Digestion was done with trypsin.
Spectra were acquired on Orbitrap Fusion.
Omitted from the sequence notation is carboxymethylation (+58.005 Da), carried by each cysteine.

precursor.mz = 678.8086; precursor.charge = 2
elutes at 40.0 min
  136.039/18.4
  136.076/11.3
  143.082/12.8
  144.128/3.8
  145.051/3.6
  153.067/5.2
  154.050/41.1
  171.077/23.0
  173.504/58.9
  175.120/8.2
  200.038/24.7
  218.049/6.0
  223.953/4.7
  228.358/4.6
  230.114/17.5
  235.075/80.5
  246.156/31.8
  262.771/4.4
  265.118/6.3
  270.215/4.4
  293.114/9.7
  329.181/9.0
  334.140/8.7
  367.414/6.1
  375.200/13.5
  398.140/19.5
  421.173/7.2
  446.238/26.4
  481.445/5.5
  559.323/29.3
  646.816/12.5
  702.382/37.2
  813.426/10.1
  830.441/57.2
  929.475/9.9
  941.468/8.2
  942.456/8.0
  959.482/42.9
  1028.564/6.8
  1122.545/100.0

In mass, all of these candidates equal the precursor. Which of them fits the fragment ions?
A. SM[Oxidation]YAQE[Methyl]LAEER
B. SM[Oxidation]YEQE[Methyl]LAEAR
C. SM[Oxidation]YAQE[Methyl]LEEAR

Candidate B: SM[Oxidation]YEQE[Methyl]LAEAR. Matched b and y ion counts: 5 for A, 11 for B and 7 for C.

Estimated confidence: probable
Fragment matches: 136.08 Y immonium, 171.08 b2-CH4SO+, 175.12 y1+, 235.08 b2+, 246.16 y2+, 265.12 internal-YE-CO, 293.11 internal-YE, 334.14 b3-CH4SO+, 375.20 y3+, 398.14 b3+, 421.17 internal-YEQ, 446.24 y4+, 559.32 y5+, 646.82 parent-CH4SO++, 702.38 y6+, 830.44 y7+, 941.47 y8-H2O+, 942.46 y8-NH3+, 959.48 y8+, 1122.55 y9+